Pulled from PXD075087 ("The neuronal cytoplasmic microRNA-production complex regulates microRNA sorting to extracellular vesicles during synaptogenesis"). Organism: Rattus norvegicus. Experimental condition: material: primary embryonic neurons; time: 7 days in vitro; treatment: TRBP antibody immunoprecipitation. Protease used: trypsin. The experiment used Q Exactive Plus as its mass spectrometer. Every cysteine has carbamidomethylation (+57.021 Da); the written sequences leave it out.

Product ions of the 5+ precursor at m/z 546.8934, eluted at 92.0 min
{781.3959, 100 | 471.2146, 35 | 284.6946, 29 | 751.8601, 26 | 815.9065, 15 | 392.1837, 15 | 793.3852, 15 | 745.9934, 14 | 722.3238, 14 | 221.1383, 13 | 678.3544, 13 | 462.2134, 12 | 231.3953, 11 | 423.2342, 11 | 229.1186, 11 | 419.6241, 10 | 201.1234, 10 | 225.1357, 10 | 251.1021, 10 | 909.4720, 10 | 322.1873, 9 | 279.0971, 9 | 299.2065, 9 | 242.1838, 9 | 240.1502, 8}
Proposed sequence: IGKTPVYDLLKAEGQAHQPNFTFR
Probability correct: 0.90
Modified residues: none; Formula: C125H192N34O35; Monoisotopic mass: 2729.4289 Da; Intensity explained: 56%; From protein: RISC-loading complex subunit TARBP2 (Tarbp2, Q3SWU0); Protein positions: 42-65; Taxon: Rattus norvegicus
Fragment matches:
201.1234: internal-DL-CO
229.1186: internal-DL
240.1502: b5-H2O^2+
242.1838: internal-LK
251.1021: internal-YD-CO
279.0971: internal-YD
299.2065: b3
322.1873: y2
392.1837: internal-YDL
423.2342: y3
751.8601: y13^2+
781.3959: y6
815.9065: y14^2+